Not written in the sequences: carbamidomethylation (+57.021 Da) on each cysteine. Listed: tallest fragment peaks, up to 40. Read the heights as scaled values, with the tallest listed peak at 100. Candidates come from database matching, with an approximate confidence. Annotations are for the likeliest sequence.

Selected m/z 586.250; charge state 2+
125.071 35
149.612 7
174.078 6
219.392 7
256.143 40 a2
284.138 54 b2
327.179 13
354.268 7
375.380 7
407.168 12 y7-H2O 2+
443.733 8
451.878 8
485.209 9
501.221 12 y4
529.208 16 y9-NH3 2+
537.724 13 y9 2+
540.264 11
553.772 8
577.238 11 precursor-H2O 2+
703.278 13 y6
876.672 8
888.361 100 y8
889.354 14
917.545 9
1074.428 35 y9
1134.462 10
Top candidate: PWGQSDCGHK, 90%
Backbone bonds with an ion: 4 of 9 | Source protein: Scavenger receptor cysteine-rich type 1 protein M160 (CD163L1, Q9NR16) | Protein positions: 1329-1338 | Taxon: Homo sapiens

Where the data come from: Sample species: Homo sapiens. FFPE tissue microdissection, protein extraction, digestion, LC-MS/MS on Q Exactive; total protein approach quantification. Sample conditions: material: colorectal tissue, microdissected cells (FFPE); clinical group: normal mucosa. The protease used was trypsin. Fragmentation: HCD.